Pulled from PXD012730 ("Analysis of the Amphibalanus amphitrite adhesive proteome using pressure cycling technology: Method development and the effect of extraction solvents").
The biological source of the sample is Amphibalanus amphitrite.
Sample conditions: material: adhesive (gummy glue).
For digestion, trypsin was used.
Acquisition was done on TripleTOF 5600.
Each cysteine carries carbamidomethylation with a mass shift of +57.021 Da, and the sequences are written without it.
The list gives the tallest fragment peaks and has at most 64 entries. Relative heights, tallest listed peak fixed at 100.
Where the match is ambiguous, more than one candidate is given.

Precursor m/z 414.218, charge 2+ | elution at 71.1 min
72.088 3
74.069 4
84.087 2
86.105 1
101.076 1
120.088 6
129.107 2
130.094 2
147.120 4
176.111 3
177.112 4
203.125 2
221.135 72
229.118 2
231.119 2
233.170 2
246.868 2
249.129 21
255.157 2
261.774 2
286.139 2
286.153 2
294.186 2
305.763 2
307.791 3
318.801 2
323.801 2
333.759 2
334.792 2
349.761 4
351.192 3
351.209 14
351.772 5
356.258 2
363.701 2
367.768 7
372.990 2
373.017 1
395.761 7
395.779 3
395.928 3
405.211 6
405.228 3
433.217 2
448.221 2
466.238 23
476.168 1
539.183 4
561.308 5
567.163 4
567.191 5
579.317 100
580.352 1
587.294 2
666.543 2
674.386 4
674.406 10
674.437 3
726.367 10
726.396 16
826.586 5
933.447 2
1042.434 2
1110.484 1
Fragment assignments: y2 +FK at 294.19; y3 +G at 351.21; y4 +D at 466.24; y6 +FL at 726.40; y6²⁺ at 363.70; b2 +TF at 249.13; y1-H2O at 129.11; y4-H2O at 448.22; y5-H2O at 561.31; b2-H2O at 231.12; a2 at 221.14; int LD at 229.12; int FLDG at 433.22
Candidate sequences:
#1 TFLDGFK, probability 99%
Chemical formula: C40H58N8O11
Calculated monoisotopic mass: 826.4225 Da
Bonds covered: 5 of 6
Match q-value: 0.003
Precursor neutral mass: 826.421 Da